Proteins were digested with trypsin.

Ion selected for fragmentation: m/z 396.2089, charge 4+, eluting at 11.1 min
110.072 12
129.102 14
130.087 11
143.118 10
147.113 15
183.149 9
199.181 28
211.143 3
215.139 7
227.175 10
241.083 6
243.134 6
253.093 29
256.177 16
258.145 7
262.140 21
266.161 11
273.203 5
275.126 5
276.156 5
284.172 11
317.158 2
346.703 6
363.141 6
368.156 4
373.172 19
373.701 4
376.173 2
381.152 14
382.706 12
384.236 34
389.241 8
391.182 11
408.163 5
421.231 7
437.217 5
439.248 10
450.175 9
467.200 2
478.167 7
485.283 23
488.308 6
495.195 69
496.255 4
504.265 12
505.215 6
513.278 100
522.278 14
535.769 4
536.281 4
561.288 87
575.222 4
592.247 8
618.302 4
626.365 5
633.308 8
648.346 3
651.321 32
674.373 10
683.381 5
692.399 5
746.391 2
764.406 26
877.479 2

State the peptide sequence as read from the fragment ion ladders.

A precursor at m/z 396.2089 with charge 4+ means a neutral mass of 1580.806 Da.

y ladder, starting at 19.018 for water plus a proton, read from the C-terminus:
y1 147.113: +128.095 = K
y2 284.172: +137.059 = H
y3 421.231: +137.059 = H
y4 522.278: +101.047 = T
y5 651.321: +129.043 = E
y6 764.406: +113.085 = L/I
Remaining mass between the last y ion and MH+: 817.41 = unidentified residues

b series read N-terminus first; origin at a proton (1.007):
b2 253.093: +252.086 = a gap that fits D + H (order open)
b3 381.152: +128.059 = Q
b4 495.195: +114.043 = N
b5 592.247: +97.052 = P

From b 592.247, y 764.406 and the neutral mass: 226.17 = a gap consistent with L/I + L/I

Partial sequence: [gap 252.086]QNP[gap 226.17]LETHHK. I and L are not distinguished.

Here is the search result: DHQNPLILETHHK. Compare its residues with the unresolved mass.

DH accounts for the 252.086 gap (calc. 252.086).
LI accounts for the 226.17 gap (calc. 226.168).
Peptide mass: 1580.806 Da (calculated).

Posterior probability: 0.99
Peak labels:
110.072,Imm-H
129.102,y1-18
130.087,y1-17
147.113,y1
253.093,b2
266.161,y2-18
284.172,y2
317.158,y5-18^2+
363.141,b3-18
368.156,internal ETH
373.701,y6-18^2+
376.173,internal THH
381.152,b3
382.706,y6^2+
421.231,y3
439.248,y7^2+
467.200,a4
478.167,b4-17
495.195,b4
504.265,y4-18
505.215,internal ETHH
522.278,y4
575.222,b5-17
592.247,b5
633.308,y5-18
651.321,y5
746.391,y6-18
764.406,y6